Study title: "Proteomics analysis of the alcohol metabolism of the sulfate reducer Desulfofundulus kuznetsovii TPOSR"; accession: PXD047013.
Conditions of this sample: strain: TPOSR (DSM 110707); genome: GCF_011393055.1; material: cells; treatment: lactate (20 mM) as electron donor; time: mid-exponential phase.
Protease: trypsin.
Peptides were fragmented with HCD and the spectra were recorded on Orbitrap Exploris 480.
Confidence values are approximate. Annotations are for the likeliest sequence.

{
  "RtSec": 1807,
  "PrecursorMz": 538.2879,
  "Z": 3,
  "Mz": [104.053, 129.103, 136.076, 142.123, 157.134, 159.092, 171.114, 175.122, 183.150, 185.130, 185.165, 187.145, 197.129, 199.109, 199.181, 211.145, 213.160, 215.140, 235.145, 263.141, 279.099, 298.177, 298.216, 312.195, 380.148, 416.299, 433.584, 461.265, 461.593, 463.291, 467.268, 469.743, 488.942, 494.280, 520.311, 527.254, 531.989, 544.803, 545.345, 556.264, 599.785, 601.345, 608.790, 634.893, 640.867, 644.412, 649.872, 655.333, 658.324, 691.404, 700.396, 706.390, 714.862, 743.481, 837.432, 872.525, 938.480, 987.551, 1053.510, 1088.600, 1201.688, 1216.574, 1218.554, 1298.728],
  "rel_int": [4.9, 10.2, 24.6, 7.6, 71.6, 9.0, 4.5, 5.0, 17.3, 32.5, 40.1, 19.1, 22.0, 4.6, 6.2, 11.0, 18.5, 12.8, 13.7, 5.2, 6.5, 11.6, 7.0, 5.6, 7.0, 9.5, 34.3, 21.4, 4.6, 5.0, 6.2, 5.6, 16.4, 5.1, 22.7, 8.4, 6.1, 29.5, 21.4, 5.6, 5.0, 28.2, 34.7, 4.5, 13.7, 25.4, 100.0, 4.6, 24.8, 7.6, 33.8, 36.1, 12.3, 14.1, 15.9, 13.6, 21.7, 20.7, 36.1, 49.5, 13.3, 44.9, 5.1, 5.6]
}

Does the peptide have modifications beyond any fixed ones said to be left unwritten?
Nope.

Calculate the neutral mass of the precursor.
The calculation (m/z − 1.00728) × 3 returns 1611.842 Da.

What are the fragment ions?
ion	m/z
imm M	104.053
y1-H2O	129.103
imm Y	136.076
a2	157.134
imm W	159.092
b2	185.130
b3	298.216
int YDT	380.148
y4	463.291
y8^2	469.743
y5	520.311
y9^2	527.254
y10-H2O^2	599.785
y10^2	608.790
y11^2	658.324
y6	706.390
y12^2	714.862
y7	837.432
y8	938.480
y9	1053.510
y10	1216.574

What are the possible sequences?
- ALIVYDTMWGSTKK (prob. 99%)
Likely co-fragmented peptide: LTTPLTDEVVEKLR (3+), giving b2 215.140, y3 416.299, y4 545.345, y5 644.412, y6 743.481, y7 872.525, y8 987.551, y9 1088.600, y10 1201.688